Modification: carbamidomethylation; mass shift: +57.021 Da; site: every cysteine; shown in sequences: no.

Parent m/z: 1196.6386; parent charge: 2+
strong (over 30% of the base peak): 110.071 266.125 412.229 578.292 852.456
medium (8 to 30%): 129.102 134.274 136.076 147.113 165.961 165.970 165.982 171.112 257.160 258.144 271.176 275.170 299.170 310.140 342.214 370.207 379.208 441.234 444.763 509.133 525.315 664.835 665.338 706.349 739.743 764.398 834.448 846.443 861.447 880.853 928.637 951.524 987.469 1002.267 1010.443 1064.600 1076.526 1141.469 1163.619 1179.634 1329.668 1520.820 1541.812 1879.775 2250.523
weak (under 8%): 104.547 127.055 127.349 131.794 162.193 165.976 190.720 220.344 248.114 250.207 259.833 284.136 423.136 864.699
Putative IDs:
1. AGGLATTGDKDILDIVPTEIHQK | 99%
Modified residues: none
Molecular formula: C104H174N28O36
Mass error: -0.8 ppm
Share of listed intensity explained: 64%
Bonds covered: 12 of 22
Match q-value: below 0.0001
Measured neutral mass: 2391.263 Da
Interpreted peaks:
147.113 y1
275.170 y2
412.229 y3
525.315 y4
852.456 y7
951.524 y8
1064.600 y9
1179.634 y10
1520.820 y13
299.170 b4
370.207 b5
987.469 b11
664.835 b14++
129.102 y1-H2O
257.160 y2-H2O
258.144 y2-NH3
834.448 y7-H2O
861.447 b18-NH3++
271.176 a4
342.214 a5
171.112 int. GL
266.125 int. HQ
379.208 int. IHQ
441.234 int. PTEI
578.292 int. PTEIH
706.349 int. PTEIHQ
110.071 immonium H
665.338 b14++ isotope

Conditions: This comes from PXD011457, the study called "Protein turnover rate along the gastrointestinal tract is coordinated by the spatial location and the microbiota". Taxon: Mus musculus. Sample conditions: fraction: SAX fraction pH 3. Proteolysis was carried out with trypsin. Precursor fragmentation: HCD.